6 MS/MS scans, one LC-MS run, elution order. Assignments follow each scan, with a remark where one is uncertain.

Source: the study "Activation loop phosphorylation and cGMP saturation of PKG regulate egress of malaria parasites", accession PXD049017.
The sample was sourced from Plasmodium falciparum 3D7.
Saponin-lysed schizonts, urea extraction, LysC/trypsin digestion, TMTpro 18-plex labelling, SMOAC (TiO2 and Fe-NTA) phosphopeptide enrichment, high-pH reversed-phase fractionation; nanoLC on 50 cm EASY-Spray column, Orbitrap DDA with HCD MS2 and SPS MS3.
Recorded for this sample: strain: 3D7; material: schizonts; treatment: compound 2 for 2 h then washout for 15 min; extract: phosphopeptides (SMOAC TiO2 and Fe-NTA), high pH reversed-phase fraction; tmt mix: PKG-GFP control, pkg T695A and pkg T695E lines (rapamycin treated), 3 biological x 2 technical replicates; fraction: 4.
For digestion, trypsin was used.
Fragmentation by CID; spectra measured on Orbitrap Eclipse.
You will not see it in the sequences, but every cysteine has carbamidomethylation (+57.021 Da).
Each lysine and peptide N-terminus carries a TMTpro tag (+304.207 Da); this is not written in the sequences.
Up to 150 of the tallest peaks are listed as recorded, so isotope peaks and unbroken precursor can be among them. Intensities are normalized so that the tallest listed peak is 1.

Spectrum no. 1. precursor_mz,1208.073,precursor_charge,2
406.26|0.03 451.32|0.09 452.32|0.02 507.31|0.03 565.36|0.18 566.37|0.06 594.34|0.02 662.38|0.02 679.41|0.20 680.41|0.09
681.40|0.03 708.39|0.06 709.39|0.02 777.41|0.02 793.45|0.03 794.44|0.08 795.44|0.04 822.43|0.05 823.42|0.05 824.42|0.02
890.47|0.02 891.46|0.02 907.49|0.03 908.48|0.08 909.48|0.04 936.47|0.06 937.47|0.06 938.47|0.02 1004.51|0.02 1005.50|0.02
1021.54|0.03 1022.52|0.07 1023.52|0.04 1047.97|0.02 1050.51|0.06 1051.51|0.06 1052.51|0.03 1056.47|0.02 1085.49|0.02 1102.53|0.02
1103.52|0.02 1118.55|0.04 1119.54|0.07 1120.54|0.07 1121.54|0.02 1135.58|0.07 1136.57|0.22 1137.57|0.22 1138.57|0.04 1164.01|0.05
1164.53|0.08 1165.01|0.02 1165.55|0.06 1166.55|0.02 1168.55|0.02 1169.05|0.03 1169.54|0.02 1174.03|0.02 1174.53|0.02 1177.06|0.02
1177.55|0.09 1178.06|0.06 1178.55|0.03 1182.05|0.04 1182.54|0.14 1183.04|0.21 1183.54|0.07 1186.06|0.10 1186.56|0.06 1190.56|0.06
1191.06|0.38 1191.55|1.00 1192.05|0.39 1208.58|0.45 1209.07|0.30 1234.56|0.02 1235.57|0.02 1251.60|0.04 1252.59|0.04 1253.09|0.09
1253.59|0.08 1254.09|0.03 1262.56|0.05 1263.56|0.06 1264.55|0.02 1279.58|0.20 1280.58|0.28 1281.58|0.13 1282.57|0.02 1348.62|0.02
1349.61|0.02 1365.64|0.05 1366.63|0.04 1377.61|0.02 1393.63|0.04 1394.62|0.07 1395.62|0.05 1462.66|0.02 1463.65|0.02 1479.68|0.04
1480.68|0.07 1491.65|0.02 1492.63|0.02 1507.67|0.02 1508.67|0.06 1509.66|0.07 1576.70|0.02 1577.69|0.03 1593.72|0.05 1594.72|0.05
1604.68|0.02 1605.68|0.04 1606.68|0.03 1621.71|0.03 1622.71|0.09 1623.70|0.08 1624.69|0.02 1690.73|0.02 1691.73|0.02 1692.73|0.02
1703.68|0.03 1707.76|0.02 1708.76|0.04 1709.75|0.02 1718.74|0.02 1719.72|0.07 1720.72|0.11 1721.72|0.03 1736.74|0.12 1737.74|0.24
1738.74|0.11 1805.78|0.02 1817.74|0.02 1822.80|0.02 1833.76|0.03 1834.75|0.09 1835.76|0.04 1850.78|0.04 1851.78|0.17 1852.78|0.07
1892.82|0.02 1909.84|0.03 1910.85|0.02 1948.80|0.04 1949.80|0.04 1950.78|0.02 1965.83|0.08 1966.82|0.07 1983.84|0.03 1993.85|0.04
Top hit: TTSNNNNNDNNNN(deam)NNK 0.90; or TTSNNNNNDNN(deam)NNNNK 0.05
Positional isomers that this scan does not fully resolve.
Bond coverage: 15 of 15; From protein: Helicase SKI2W, putative (PF3D7_0909900, Q8I353)
Peak annotations (best match):
406.26 b1
451.32 y1
452.32 y1+i
507.31 b2
565.36 y2
566.37 y2+i
594.34 b3
662.38 y3-17
679.41 y3
680.41 y3+i
708.39 b4
709.39 b4+i
777.41 y4-17
794.44 y4
795.44 y4+i
822.43 b5
891.46 y5-17
908.48 y5
909.48 y5+i
936.47 b6
1005.50 y6-17
1022.52 y6
1023.52 y6+i
1050.51 b7
1051.51 b7+i
1052.51 b7+2i
1119.54 y7-17
1120.54 y7-17+i
1121.54 y7-17+2i
1136.57 y7
1137.57 y7+i
1138.57 y7+2i
1234.56 y8-17
1235.57 y8-17+i
1251.60 y8
1252.59 y8+i
1262.56 b9-17
1263.56 b9-17+i
1279.58 b9
1280.58 b9+i
1281.58 b9+2i
1348.62 y9-17
1365.64 y9
1366.63 y9+i
1393.63 b10
1462.66 y10-17
1479.68 y10
1480.68 y10+i
1507.67 b11
1576.70 y11-17
1593.72 y11
1594.72 y11+i
1604.68 b12-17
1621.71 b12
1690.73 y12-17
1691.73 y12-17+i
1692.73 y12-17+2i
1707.76 y12
1718.74 b13-18
1719.72 b13-17
1720.72 b13-17+i
1721.72 b13-17+2i
1736.74 b13
1737.74 b13+i
1738.74 b13+2i
1822.80 a14
1833.76 b14-17
1850.78 b14

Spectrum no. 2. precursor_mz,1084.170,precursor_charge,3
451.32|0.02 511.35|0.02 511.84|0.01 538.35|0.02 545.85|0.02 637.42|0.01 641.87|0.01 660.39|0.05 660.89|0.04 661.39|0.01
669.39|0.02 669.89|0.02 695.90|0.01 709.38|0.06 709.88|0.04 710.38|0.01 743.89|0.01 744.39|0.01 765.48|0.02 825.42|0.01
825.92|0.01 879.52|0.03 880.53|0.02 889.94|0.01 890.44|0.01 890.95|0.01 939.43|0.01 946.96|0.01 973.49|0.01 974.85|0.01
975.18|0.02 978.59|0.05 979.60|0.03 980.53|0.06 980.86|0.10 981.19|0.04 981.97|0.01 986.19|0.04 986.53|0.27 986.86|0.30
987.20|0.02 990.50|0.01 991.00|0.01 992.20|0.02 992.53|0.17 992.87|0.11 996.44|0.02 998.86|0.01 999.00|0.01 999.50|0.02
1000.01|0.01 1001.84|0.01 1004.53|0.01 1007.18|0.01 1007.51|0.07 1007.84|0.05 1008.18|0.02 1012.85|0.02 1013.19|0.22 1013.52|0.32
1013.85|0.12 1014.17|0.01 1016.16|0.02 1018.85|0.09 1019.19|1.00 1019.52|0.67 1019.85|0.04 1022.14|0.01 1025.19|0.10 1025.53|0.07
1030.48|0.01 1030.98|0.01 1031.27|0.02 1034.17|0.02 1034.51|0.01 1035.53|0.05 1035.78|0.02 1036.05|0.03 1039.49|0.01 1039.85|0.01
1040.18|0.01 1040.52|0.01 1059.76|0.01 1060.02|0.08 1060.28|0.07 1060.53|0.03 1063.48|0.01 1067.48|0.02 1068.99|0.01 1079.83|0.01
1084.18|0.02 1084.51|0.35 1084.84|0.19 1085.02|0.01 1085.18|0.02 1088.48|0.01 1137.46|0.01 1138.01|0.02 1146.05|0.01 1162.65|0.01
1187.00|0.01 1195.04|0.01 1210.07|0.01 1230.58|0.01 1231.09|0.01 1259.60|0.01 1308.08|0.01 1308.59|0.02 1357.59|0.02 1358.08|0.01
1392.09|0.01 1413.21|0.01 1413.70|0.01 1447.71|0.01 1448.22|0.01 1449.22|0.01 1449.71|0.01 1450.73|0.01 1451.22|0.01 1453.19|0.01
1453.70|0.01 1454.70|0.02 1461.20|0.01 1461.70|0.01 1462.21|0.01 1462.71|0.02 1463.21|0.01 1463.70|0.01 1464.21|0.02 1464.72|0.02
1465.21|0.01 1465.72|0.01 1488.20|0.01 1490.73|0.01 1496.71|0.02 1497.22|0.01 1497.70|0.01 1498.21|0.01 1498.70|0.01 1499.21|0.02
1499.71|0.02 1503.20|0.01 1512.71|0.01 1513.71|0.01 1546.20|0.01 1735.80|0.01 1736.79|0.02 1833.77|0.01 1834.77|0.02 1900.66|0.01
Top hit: GRKAS(ph)NDS(ph)YENS(ph)DVNGAVSK 0.85
Bond coverage: 8 of 19; From protein: DnaJ protein, putative (PF3D7_0823800, Q8IB72)
Peak annotations:
451.32 y1
511.35 b4^2
511.84 b4^2+i
538.35 y2
545.85 b5-98^2
637.42 y3
660.39 b7-98^2
660.89 b7-98^2+i
661.39 b7-98^2+2i
709.38 b7^2
709.88 b7^2+i
710.38 b7^2+2i
743.89 b8-98^2
744.39 b8-98^2+i
765.48 y5
825.42 b9-98^2
879.52 y6
880.53 y6+i
889.94 b10-98^2
890.44 b10-98^2+i
890.95 b10-98^2+2i
946.96 b11-98^2
978.59 y7
979.60 y7+i
1084.18 prec^3
1162.65 y9-98
1392.09 b19-17^2
1735.80 y13-98
1736.79 y13-98+i
1833.77 y13
1834.77 y13+i

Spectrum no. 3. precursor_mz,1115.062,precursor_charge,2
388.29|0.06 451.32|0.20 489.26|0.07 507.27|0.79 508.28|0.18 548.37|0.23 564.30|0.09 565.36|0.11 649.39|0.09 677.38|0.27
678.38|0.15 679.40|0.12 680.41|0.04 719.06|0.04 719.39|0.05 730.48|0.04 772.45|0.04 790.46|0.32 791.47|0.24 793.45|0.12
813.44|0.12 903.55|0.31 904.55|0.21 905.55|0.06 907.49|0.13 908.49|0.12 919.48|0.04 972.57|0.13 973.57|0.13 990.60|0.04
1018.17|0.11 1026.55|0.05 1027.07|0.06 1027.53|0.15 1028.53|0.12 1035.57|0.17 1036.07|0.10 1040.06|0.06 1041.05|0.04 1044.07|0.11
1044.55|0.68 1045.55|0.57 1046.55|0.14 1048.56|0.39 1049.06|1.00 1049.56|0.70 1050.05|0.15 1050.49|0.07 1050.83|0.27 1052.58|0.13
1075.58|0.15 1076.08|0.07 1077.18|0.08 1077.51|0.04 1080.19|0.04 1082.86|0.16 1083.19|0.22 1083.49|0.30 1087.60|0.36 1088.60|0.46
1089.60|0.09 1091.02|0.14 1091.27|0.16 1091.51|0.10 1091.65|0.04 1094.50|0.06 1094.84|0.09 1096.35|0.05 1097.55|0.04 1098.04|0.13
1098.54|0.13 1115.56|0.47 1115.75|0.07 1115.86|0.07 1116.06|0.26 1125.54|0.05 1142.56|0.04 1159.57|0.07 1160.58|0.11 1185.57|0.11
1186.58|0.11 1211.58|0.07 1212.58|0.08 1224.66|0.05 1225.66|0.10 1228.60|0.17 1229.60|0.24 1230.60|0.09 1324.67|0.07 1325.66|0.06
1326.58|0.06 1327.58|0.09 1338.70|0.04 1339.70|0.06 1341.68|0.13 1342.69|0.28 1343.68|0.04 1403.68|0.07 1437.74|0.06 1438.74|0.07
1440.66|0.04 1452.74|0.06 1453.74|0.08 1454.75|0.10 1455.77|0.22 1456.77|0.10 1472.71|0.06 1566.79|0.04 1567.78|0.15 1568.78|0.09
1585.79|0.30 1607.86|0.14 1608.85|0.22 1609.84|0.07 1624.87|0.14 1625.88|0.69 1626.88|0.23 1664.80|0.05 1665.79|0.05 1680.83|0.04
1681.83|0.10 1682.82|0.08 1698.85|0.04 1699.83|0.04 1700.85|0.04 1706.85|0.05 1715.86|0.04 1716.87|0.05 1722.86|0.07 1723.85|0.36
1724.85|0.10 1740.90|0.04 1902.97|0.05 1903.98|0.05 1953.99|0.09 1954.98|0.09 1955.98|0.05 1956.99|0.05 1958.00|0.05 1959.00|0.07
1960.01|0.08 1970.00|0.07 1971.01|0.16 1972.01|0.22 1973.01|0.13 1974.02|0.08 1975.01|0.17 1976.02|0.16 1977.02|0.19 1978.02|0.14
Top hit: SN(deam)GILLS(ph)DHNNNNK 0.90
Bond coverage: 12 of 13; From protein: N-alpha-acetyltransferase 15, NatA auxiliary subunit, putative (PF3D7_1244100, Q8I4Y9)
Peak annotations:
451.32 y1
489.26 b2-18
507.27 b2
508.28 b2+i
564.30 b3
565.36 y2
649.39 a4
677.38 b4
678.38 b4+i
679.40 y3
680.41 y3+i
772.45 b5-18
790.46 b5
791.47 b5+i
793.45 y4
903.55 b6
904.55 b6+i
905.55 b6+2i
907.49 y5
908.49 y5+i
972.57 b7-98
973.57 b7-98+i
1027.53 y6-17
1044.55 y6
1045.55 y6+i
1046.55 y6+2i
1087.60 b8-98
1088.60 b8-98+i
1089.60 b8-98+2i
1159.57 y7
1185.57 b8
1186.58 b8+i
1224.66 b9-98
1228.60 y8-98
1229.60 y8-98+i
1230.60 y8-98+2i
1326.58 y8
1327.58 y8+i
1338.70 b10-98
1339.70 b10-98+i
1341.68 y9-98
1452.74 b11-98
1453.74 b11-98+i
1454.75 b11-98+2i
1566.79 b12-98
1624.87 y12-98
1680.83 b13-98
1722.86 y12

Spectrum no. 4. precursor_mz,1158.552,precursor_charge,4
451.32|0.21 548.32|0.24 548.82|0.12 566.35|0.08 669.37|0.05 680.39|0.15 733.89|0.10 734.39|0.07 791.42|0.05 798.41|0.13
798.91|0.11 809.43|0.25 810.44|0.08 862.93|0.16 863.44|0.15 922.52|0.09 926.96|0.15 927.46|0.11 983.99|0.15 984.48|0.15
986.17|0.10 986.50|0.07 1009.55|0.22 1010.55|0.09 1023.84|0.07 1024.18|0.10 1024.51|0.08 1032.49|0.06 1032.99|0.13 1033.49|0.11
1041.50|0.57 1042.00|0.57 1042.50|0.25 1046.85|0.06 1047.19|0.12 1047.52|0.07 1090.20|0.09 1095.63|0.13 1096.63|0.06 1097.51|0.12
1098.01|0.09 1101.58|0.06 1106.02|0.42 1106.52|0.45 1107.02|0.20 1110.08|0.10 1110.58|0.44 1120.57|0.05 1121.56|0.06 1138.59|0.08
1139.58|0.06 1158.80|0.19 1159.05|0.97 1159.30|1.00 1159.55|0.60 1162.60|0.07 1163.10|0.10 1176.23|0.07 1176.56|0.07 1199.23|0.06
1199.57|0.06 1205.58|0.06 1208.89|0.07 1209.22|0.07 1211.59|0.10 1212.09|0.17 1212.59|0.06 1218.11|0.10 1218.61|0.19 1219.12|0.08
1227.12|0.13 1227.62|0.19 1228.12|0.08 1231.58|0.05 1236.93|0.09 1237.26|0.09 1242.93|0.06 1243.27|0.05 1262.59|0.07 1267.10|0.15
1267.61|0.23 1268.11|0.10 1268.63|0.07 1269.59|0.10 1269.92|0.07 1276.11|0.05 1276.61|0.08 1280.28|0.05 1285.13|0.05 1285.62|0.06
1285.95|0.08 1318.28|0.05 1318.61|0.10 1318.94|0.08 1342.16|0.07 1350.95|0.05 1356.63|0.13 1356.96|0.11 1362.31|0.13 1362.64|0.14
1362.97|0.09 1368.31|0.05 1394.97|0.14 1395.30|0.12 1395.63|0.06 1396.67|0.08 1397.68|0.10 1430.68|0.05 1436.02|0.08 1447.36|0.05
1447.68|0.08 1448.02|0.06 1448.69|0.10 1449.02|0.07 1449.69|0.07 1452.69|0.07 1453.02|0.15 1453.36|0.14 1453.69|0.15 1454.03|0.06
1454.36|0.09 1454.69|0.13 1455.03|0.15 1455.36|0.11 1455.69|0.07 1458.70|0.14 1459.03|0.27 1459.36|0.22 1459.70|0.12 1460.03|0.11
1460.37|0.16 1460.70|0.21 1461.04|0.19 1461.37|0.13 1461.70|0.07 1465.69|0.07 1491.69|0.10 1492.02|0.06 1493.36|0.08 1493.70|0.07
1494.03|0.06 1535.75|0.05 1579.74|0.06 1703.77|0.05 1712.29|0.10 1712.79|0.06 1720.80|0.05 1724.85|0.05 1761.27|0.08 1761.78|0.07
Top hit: EDIENNHNHIVNTNIM(ox)NNNNNQHDDDDDKEK 0.40
Peak annotations:
451.32 y1
791.42 b4
862.93 y9^2
863.44 y9^2+i
926.96 y10^2
927.46 y10^2+i
983.99 y11^2
984.48 y11^2+i
1032.49 y12-17^2
1032.99 y12-17^2+i
1033.49 y12-17^2+2i
1212.09 y15^2
1212.59 y15^2+i
1242.93 y26^3
1243.27 y26^3+i
1267.10 b19-18^2
1267.61 b19-18^2+i
1268.11 b19-18^2+2i
1276.11 b19^2
1276.61 b19^2+i
1724.85 y9

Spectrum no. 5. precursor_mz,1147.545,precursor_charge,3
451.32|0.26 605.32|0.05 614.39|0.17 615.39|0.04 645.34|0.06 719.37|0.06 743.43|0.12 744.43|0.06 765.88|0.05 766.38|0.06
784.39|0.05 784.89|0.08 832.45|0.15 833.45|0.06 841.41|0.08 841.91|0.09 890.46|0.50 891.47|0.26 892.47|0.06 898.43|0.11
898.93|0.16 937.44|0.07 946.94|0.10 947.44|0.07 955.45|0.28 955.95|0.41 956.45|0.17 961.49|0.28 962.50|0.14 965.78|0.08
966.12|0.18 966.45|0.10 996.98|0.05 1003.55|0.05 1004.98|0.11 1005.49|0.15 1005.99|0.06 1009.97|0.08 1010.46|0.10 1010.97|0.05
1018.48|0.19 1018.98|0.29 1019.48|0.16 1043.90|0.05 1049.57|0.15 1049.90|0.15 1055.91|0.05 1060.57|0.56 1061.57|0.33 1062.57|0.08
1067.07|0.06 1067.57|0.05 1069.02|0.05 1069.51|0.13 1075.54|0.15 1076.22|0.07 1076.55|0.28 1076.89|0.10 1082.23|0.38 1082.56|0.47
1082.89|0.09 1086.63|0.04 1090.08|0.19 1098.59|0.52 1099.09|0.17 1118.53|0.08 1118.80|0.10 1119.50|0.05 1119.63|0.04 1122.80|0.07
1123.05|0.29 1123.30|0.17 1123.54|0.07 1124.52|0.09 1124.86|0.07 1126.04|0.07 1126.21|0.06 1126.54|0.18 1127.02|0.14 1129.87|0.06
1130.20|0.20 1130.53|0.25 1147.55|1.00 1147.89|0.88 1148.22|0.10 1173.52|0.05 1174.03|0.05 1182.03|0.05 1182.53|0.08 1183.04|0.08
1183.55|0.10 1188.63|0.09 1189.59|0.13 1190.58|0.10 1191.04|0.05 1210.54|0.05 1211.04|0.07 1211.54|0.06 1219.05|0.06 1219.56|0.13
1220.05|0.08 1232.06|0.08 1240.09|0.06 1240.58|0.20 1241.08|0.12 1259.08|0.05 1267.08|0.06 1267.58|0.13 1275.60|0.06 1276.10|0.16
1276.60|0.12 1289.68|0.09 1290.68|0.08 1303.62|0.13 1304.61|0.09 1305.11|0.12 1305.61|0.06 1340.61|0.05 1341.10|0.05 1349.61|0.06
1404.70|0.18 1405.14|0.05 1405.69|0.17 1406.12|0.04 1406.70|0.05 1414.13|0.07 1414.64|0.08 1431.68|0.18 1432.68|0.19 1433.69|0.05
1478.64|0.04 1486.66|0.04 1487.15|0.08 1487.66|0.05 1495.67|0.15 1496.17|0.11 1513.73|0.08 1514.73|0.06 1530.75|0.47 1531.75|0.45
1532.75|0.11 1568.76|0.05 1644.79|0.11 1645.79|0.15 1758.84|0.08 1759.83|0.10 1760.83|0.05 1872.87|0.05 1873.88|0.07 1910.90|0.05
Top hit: GQDNLENNNQVNNNYDTQGIM(ox)EYK selected as M+1 0.65; or GQDNLENNNQVNNN(deam)YDTQGIM(ox)EYK 0.10; or GQDNLENNNQVNN(deam)NYDTQGIM(ox)EYK 0.05; or GQDNLENNNQVN(deam)NNYDTQGIM(ox)EYK 0.05
From protein: CCAAT-box DNA binding protein subunit B (PF3D7_0618000, C6KT20)
Peak annotations (best match):
451.32 y1
605.32 b3
614.39 y2
615.39 y2+i
645.34 y8^2
719.37 b4
743.43 y3
744.43 y3+i
784.39 y10^2
784.89 y10^2+i
832.45 b5
833.45 b5+i
841.41 y11^2
841.91 y11^2+i
890.46 y4
891.47 y4+i
892.47 y4+2i
898.43 y12^2
898.93 y12^2+i
946.94 y13-17^2
947.44 y13-17^2+i
955.45 y13^2
955.95 y13^2+i
956.45 y13^2+2i
961.49 b6
962.50 b6+i
1003.55 y5
1004.98 y14^2
1005.49 y14^2+i
1005.99 y14^2+2i
1060.57 y6
1061.57 y6+i
1062.57 y6+2i
1069.02 y15^2
1069.51 y15^2+i
1075.54 b7
1126.04 y16^2
1126.54 y16^2+i
1188.63 y7
1240.09 y18^2
1240.58 y18^2+i
1241.08 y18^2+2i
1289.68 y8
1290.68 y8+i
1303.62 b9
1404.70 y9
1405.69 y9+i
1406.70 y9+2i
1431.68 b10
1432.68 b10+i
1433.69 b10+2i
1513.73 b11-17
1514.73 b11-17+i
1530.75 b11
1531.75 b11+i
1532.75 b11+2i
1644.79 b12
1645.79 b12+i
1758.84 b13
1759.83 b13+i
1760.83 b13+2i
1872.87 b14
1873.88 b14+i

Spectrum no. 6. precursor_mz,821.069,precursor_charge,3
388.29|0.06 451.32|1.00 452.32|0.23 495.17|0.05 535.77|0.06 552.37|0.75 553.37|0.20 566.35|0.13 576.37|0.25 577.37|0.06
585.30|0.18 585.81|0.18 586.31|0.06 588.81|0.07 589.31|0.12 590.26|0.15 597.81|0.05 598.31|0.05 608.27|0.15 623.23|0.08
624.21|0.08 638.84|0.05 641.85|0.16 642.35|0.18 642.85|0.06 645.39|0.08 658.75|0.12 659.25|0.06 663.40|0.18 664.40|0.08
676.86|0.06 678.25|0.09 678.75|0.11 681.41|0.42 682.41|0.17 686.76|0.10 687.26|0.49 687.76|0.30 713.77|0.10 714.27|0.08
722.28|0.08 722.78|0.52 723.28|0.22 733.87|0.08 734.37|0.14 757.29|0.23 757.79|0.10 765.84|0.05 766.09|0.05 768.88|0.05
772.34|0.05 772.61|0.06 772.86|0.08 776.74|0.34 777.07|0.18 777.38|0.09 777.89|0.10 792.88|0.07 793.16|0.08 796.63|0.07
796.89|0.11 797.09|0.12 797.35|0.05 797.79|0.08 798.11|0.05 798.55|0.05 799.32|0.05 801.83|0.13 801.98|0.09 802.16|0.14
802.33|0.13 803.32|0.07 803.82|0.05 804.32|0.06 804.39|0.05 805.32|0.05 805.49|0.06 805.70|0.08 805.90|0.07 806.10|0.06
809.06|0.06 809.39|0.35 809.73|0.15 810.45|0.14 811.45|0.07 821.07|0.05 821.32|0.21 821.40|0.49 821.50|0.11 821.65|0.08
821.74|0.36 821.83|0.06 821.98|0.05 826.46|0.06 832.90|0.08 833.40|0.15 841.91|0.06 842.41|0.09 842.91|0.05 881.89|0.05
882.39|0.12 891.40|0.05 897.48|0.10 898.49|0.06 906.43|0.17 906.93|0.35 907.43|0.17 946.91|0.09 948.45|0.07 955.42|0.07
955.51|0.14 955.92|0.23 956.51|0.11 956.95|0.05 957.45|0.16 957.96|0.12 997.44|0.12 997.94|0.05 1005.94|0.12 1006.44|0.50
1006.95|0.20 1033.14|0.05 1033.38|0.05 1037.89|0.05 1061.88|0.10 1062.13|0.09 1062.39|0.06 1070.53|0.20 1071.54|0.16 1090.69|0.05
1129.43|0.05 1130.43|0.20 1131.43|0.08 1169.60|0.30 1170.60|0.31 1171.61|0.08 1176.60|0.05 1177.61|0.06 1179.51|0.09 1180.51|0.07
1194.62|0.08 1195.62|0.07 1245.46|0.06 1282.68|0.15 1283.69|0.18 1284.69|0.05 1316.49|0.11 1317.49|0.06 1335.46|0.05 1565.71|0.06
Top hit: SAISYEDVLS(ph)DSEETK 0.80; or SAISYEDVLSDS(ph)EETK 0.15
Positional isomers that this scan does not fully resolve.
From protein: Uncharacterized protein (PF3D7_1315500, Q8IEF9)
Peak annotations (best match):
451.32 y1
452.32 y1+i
495.17 int SYED
552.37 y2
553.37 y2+i
576.37 b3
577.37 b3+i
590.26 y7^2
597.81 y8-98^2
598.31 y8-98^2+i
645.39 b4-18
663.40 b4
664.40 b4+i
681.41 y3
682.41 y3+i
810.45 y4
811.45 y4+i
821.07 prec^3
826.46 b5
897.48 y5
898.49 y5+i
955.51 b6
956.51 b6+i
1070.53 b7
1071.54 b7+i
1169.60 b8
1170.60 b8+i
1171.61 b8+2i
1179.51 y7
1180.51 y7+i
1194.62 y8-98
1195.62 y8-98+i
1282.68 b9
1283.69 b9+i
1284.69 b9+2i